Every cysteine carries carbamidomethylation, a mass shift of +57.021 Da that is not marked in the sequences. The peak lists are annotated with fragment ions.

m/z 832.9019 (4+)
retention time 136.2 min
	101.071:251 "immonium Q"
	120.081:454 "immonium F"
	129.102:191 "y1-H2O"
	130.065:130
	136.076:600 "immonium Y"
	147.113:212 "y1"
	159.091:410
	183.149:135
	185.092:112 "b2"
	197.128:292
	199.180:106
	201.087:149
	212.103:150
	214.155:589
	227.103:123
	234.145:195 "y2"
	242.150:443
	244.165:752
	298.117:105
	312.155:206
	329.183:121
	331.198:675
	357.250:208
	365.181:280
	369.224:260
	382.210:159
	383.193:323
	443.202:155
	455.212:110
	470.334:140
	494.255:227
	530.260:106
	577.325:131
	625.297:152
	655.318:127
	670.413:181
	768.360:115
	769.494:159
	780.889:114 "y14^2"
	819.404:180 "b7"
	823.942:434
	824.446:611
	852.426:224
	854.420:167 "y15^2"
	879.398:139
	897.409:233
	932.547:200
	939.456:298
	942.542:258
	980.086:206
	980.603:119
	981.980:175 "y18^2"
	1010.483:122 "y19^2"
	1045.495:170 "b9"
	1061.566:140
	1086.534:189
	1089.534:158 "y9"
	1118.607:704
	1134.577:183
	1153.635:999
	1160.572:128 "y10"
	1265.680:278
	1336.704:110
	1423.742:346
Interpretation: SPLTICFPEYTGPSAFTEAVAHIQGQYESK [strong]
Mods: only the fixed ones | Formula: C150H222N36O48S | Monoisotopic mass: 3327.5758 Da | Error: +0.8 ppm | Explained intensity: 20% | Bond coverage: 11 of 29 | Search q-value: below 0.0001 | Taxon: Mus musculus
Apparently also in the isolation window: QWQPDIEWAEQFSGAVMYPSK, 3+, precursor 833.06. Ions: 331.198 y3; 443.202 b3; 625.297 y5; 852.426 y8; 897.409 b7; 939.456 y9; 1086.534 y10

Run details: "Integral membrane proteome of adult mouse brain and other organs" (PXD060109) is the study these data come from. The analysed material came from Mus musculus. Conditions of this sample: genotype: wild type; material: forebrain; extract: integral membrane fraction (carbonate-extracted); time: adult. The digest was prepared with trypsin.